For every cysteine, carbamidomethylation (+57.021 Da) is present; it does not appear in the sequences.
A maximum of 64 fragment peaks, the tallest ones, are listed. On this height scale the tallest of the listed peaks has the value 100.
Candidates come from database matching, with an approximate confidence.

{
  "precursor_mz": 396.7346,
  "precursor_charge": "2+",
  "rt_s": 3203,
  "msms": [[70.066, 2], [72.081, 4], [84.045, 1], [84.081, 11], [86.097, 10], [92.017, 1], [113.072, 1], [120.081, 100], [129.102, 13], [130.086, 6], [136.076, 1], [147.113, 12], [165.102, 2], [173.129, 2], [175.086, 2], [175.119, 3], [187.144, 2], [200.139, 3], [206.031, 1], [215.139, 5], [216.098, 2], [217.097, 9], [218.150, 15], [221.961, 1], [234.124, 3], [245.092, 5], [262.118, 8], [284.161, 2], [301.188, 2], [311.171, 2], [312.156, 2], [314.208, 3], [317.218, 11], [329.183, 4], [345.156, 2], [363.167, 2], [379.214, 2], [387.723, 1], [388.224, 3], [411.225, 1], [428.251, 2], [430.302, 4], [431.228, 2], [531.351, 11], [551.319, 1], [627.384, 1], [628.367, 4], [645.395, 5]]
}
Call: FNTLVAK
Estimated confidence: near certain
Modified residues: none; Error: +0.6 ppm; Matched intensity: 87%; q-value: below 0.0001; Measured neutral mass: 791.455 Da; Residues the ladder does not order: none
Fragment assignments: 72.08 is imm. V, 84.08 is imm. K-NH3, 86.10 is imm. L/I, 120.08 is imm. F, 129.10 is y1-H2O, 130.09 is y1-NH3, 147.11 is y1, 187.14 is int(TL-CO), 200.14 is y2-H2O, 215.14 is int(TL), 216.10 is int(NT), 218.15 is y2, 234.12 is a2, 245.09 is b2-NH3, 262.12 is b2, 311.17 is int(NTL-H2O), 314.21 is int(TLV), 317.22 is y3, 329.18 is int(NTL), 345.16 is b3-H2O, 363.17 is b3, 388.22 is precursor-NH3^2+, 428.25 is int(NTLV), 430.30 is y4, 531.35 is y5, 627.38 is y6-H2O, 628.37 is y6-NH3, 645.40 is y6

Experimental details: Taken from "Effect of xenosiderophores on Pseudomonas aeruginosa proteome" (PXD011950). The sample analysed here came from Pseudomonas aeruginosa PAO1. Sample conditions: strain: PAO1; material: cell lysate; medium: iron-starvation medium. For digestion, trypsin was used. Instrument | Q Exactive.